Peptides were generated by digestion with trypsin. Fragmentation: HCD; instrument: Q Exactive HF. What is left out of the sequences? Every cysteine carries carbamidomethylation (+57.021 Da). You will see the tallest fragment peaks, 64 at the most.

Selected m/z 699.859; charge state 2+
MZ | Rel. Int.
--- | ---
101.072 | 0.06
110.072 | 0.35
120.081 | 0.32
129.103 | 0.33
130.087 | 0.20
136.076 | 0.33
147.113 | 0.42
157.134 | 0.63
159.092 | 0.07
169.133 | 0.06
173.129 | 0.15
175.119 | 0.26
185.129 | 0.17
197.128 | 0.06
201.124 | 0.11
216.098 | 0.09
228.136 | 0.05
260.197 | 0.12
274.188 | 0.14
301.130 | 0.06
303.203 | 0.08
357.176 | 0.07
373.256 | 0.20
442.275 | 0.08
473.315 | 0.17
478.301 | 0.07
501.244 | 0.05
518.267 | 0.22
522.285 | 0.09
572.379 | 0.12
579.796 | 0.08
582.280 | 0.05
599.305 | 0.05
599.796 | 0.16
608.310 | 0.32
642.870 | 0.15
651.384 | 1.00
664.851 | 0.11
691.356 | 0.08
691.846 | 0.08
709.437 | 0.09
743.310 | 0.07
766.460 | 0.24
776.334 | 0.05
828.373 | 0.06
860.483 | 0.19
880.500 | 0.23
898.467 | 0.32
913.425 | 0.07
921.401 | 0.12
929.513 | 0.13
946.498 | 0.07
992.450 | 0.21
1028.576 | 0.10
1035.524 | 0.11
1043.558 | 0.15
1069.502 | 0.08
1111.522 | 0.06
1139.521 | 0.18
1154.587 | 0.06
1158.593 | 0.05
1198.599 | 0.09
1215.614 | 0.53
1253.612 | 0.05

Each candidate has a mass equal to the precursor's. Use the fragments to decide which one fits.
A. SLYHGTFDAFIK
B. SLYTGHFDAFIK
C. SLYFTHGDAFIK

Candidate A.

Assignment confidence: 99%
Fragment matches: {"imm H": 110.072, "imm F": 120.081, "y_1-H2O+": 129.103, "y_1-NH3+": 130.087, "imm Y": 136.076, "y_1+": 147.113, "a_2+": 173.129, "b_2+": 201.124, "y_2+": 260.197, "y_4+": 478.301, "b_4+": 501.244, "y_9++": 518.267, "y_10++": 599.796, "y_8+": 898.467, "b_8+": 921.401, "b_9+": 992.450, "y_9+": 1035.524, "a_10+": 1111.522, "b_10+": 1139.521, "y_10+": 1198.599}